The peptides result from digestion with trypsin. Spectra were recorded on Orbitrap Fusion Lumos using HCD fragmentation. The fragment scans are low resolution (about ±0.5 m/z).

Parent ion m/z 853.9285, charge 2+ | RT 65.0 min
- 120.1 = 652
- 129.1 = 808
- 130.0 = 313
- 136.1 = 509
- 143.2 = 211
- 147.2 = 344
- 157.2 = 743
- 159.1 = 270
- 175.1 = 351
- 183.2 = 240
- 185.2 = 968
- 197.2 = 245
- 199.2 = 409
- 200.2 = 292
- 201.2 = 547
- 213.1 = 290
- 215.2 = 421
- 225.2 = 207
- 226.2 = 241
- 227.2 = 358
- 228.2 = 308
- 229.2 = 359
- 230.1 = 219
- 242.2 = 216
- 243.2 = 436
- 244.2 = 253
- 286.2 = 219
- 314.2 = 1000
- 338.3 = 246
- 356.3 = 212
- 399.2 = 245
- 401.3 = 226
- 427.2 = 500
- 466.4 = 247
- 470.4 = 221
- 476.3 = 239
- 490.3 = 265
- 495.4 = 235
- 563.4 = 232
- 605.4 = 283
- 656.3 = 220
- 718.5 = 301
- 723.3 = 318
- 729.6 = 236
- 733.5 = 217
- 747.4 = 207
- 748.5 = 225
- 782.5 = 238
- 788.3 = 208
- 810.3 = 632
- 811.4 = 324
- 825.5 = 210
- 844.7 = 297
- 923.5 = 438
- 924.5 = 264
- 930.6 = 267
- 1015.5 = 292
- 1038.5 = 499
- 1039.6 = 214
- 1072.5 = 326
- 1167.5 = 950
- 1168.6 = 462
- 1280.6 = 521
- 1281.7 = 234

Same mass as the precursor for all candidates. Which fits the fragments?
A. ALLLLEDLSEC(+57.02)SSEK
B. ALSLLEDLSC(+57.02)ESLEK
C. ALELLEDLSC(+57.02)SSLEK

Option: C; peptide: ALELLEDLSC(+57.02)SSLEK. Totals of matched b and y ions: 3 for A, 5 for B and 12 for C.

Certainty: secure
Peak identities:
147.2	y1
476.3	y4
563.4	y5
723.3	y6
810.3	y7
923.5	y8
1038.5	y9
1167.5	y10
1280.6	y11
185.2	b2
314.2	b3
427.2	b4
129.1	y1-H2O
157.2	a2
286.2	a3
399.2	a4
811.4	y7 isotope
924.5	y8 isotope
1039.6	y9 isotope
1168.6	y10 isotope
1281.7	y11 isotope